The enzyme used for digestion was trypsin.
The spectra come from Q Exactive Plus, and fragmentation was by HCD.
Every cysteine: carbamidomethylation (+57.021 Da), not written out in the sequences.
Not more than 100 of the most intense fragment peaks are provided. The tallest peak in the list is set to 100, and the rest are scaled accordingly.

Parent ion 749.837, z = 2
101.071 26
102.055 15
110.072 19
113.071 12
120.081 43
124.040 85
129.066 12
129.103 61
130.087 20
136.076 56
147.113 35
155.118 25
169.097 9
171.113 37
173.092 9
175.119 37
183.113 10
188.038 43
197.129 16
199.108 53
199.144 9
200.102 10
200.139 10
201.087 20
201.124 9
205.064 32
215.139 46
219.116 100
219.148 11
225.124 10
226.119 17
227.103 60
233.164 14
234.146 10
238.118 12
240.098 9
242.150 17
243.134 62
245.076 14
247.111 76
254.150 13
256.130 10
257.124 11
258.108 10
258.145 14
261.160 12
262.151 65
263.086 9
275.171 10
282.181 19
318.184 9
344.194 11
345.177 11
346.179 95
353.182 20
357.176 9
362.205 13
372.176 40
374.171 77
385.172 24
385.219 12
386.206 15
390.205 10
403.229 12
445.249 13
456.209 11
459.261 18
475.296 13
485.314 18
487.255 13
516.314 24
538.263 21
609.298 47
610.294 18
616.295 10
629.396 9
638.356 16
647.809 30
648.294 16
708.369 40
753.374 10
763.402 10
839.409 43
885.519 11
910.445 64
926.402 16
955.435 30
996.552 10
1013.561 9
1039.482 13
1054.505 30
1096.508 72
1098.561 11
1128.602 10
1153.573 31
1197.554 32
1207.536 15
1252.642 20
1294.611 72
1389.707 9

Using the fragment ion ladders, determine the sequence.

The uncharged mass of the precursor at m/z 749.837 (2+) is 1497.659 Da.

y ions, from the C-terminus, starting at water plus a proton (19.018):
y1 175.119: +156.101 = R
y2 262.151: +87.032 = S
y4 538.263: +276.112 = a gap that may be E + F (this step gives no order)
y5 609.298: +71.035 = A
y6 708.369: +99.071 = V
y7 839.409: +131.040 = M
y8 910.445: +71.036 = A
y9 1039.482: +129.037 = E
y10 1096.508: +57.026 = G
y11 1197.554: +101.046 = T
y12 1294.611: +97.057 = P
Step from the final y ion to the whole peptide (MH+): 204.06 = a gap that may be G + M(+15.99) (this step gives no order)

Partial sequence: [204.06]PTGEAMVA[276.112]SR.

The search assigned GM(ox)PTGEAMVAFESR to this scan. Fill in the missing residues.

204.06 = GM(ox) (calculated 204.057)
276.112 = FE (calculated 276.111)
Peptide mass: 1497.659 Da (calculated).

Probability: 99%
Interpreted peaks:
374.171,y3-17
1096.508,y10
1294.611,y12
262.151,y2
910.445,y8
609.298,y5
120.081,imm F
839.409,y7
708.369,y6
175.119,y1
205.064,b2
1197.554,y11
647.809,y12(2+)
385.172,internal PTGE
538.263,y4
102.055,imm E
1039.482,y9
238.118,b3-64
456.209,internal PTGEA
256.130,internal PTG
258.108,internal GEA
318.184,internal VAF
240.098,internal GEA-18